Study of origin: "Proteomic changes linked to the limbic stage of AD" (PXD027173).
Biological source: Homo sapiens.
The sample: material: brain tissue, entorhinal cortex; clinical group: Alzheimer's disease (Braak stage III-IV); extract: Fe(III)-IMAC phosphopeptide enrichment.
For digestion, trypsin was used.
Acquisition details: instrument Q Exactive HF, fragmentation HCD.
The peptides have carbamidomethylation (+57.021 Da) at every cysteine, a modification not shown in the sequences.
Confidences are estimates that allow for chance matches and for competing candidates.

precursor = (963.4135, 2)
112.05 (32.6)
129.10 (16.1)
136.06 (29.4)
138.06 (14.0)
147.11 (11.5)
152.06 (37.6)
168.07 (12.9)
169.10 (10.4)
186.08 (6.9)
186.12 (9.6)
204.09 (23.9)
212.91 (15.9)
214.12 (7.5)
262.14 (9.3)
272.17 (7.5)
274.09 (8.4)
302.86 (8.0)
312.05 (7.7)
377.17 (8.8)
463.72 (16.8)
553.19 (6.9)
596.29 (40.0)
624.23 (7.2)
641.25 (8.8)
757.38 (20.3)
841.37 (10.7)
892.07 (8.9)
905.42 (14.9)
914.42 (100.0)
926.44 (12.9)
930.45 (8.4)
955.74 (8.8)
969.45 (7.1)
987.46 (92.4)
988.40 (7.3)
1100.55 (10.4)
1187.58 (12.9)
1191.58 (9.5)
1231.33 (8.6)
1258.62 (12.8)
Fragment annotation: 147.11 = y1 +K; 262.14 = y2 +D; 377.17 = y3 +D; 987.46 = y9; 1100.55 = y10 +L; 1187.58 = y11 +S; 1258.62 = y12 +A; 129.10 = y1-18; 969.45 = y9-18; 641.25 = b6-98; 841.37 = b8-98; 914.42 = prec-98^2+
Ranking: {"QNS(ph)EEASLPGEDIVDDK": "strong"}
PTMs: phosphorylation on S3; Chemical formula: C75H121N20O37P; Precursor error: +9.6 ppm; Bonds covered: 7 of 16; From protein: Potassium voltage-gated channel subfamily KQT member 2 (KCNQ2, O43526); Residues: 505-521; Taxon: Homo sapiens